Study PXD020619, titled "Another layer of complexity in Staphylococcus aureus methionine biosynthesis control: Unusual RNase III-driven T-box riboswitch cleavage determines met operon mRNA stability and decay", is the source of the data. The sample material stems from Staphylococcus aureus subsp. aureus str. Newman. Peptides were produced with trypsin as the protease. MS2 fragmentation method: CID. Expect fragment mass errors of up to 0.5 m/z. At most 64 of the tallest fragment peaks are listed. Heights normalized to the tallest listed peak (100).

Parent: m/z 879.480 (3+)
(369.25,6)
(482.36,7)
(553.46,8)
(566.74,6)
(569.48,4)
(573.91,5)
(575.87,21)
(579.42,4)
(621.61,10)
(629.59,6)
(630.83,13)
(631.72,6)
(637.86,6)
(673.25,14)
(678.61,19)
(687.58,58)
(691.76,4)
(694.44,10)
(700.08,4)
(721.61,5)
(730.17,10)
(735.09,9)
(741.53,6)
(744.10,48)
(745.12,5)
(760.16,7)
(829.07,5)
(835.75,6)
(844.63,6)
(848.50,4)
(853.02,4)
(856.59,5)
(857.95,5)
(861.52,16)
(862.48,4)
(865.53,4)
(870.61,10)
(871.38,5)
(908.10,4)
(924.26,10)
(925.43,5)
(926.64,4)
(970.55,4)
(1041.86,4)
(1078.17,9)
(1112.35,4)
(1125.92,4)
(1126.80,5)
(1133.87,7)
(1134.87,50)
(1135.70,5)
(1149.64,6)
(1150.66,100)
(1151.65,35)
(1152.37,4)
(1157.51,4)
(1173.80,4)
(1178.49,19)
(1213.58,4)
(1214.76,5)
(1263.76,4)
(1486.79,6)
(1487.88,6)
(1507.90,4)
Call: QIVQAHPMGGIQIIPETNQVISPR[+10.0083]
Confidence: fairly high, 90%
Theoretical neutral mass: 2635.4144 Da; Matched intensity: 59%; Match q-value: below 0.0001
Assigned peaks: 369.25 -> y3; 482.36 -> y4; 1150.66 -> y10; 575.87 -> y10++; 1263.76 -> y11; 630.83 -> b12++; 687.58 -> b13++; 1486.79 -> b14; 744.10 -> b14++; 1078.17 -> b20++; 1134.87 -> b21++; 1178.49 -> b22++; 678.61 -> b13-H2O++; 735.09 -> b14-H2O++; 1151.65 -> y10 M+1